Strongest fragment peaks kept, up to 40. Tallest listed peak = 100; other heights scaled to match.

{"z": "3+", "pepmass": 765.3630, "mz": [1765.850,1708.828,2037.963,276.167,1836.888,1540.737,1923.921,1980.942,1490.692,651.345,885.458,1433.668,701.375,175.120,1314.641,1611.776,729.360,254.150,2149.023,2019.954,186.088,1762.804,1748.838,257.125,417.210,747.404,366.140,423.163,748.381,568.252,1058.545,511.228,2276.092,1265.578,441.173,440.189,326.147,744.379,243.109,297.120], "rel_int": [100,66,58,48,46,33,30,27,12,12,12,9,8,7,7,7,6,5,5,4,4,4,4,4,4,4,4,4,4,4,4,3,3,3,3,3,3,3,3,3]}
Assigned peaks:
mz,ion
175.12,y1
276.17,y2
729.36,y7
885.46,y8
1314.64,y13
1540.74,y15
1611.78,y16
1708.83,y17
1765.85,y18
1836.89,y19
1923.92,y20
1980.94,y21
2037.96,y22
257.13,b3
1748.84,y18-NH3
2019.95,y22-H2O
297.12,b4-NH3
440.19,b6-H2O
441.17,b6-NH3
511.23,b7-H2O
568.25,b8-H2O
186.09,internal GQ
243.11,internal GQG
Candidates, best first:
  AGQGGSAGPAPETAAADRPGPSDTR: 99%
Modified residues: none | Matched intensity: 84% | Bond coverage: 13 of 24 | Observed mass: 2293.067 Da | Order not shown by the fragments: A1-Q3, P11-E12, T13-D17, P19-D23

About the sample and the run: Sample organism: Streptomyces rimosus subsp. rimosus. Sample details: material: cells. Proteins were proteolysed with trypsin. Instrument: Q Exactive HF. Processing: isotope clusters collapsed and converted to charge 1; other peaks left as measured.